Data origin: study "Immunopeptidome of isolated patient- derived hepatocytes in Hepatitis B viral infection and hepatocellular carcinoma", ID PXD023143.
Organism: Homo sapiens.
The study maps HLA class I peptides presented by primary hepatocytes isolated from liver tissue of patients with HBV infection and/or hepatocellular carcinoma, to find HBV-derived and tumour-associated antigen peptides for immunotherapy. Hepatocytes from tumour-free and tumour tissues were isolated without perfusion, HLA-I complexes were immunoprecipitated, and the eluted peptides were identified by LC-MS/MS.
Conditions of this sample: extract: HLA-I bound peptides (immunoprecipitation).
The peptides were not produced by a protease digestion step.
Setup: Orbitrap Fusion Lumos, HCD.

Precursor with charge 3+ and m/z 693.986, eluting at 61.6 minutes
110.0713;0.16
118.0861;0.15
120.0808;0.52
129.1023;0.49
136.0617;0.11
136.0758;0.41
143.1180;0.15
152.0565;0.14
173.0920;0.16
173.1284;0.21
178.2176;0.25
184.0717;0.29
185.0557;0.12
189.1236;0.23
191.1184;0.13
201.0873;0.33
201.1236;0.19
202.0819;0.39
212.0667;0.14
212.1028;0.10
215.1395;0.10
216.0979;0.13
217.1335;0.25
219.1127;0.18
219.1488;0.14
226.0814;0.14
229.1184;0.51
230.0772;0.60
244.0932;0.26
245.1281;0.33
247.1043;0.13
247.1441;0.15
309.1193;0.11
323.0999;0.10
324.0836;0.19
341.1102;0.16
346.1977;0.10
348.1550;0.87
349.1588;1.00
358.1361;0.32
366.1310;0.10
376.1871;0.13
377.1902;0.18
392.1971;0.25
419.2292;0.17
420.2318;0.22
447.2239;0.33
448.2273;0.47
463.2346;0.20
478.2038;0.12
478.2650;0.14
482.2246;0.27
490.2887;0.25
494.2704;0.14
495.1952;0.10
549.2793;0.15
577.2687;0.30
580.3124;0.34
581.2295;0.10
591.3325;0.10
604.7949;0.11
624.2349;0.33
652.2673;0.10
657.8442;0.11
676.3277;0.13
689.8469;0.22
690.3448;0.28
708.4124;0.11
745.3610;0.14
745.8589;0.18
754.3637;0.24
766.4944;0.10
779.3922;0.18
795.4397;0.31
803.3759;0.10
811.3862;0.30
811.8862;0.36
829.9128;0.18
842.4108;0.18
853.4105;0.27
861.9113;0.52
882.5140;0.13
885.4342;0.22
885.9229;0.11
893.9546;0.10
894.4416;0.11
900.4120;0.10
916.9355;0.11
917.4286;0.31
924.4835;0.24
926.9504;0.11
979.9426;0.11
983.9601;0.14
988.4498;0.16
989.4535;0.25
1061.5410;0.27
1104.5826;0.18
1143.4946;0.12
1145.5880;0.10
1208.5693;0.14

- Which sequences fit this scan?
  NDQTNEGIM[+15.9949]HESKPFFAV (99%)

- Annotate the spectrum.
  b2 at 230.0772 | y15++ at 861.9113 | imm(F) at 120.0808 | a2 at 202.0819 | y14++ 13C at 811.8862 | y5 at 580.3124 | b3 at 358.1361 | y16-NH3++ at 917.4286 | y7 at 795.4397 | y14++ at 811.3862 | y12++ 13C at 690.3448 | y9 at 1061.5410 | internal PFF at 392.1971 | y13++ at 754.3637 | y8 at 924.4835 | y2 at 189.1236 | y12++ at 689.8469 | internal PFFA at 463.2346 | y14-CH4SO++ at 779.3922 | y13-NH3++ at 745.8589 | y15-CH4SO++ at 829.9128 | b3-NH3 at 341.1102 | imm(H) at 110.0713 | y1 at 118.0861 | y10 at 1208.5693 | y13-H2O++ at 745.3610 | b2-H2O at 212.0667 | y6 at 708.4124 | y12-CH4SO++ at 657.8442 | y16-H2O++ at 916.9355 | y10++ at 604.7949 | y6-NH3++ at 346.1977